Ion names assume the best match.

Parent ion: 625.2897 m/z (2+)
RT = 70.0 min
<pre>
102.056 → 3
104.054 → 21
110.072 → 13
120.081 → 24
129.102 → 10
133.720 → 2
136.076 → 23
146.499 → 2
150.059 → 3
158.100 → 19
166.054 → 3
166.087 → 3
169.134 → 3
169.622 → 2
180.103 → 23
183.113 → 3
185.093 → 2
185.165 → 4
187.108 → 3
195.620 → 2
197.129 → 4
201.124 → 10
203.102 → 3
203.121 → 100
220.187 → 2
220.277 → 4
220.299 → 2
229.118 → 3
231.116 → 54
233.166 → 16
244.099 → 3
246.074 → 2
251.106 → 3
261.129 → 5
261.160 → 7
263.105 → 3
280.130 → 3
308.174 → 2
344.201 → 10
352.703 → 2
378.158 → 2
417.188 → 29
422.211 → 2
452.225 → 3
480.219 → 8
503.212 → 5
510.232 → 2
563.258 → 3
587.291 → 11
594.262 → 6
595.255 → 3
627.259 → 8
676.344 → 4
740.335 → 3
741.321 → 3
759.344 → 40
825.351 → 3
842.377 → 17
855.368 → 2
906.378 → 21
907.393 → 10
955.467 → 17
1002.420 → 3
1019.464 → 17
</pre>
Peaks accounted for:
immonium M: 104.05
immonium H: 110.07
immonium F: 120.08
y1+: 166.09
a2+: 203.12
b2+: 231.12
internal IM[Oxidation]: 261.13
y2-NH3+: 263.11
y2+: 280.13
internal GLH: 308.17
b3+: 344.20
y3+: 417.19
y9++: 510.23
y5+: 587.29
y7+: 759.34
y8-CH4SO+: 842.38
y8+: 906.38
y9-CH4SO+: 955.47
y9+: 1019.46
Call: MVIM[Oxidation]GDGLHNF (fair); else MVIM[Oxidation]GDGIHNF (speculative)
Mass alone cannot separate the I and L versions.
Measured neutral mass: 1248.565 Da

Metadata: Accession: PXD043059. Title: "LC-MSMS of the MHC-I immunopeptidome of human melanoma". Derived from Homo sapiens. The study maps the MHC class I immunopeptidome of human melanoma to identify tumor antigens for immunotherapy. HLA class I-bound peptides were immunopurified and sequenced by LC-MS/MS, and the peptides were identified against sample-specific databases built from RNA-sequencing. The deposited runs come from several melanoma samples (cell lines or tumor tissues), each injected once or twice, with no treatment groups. The peptides went into the measurement without being digested by a protease. Instrument for these spectra: orbitrap.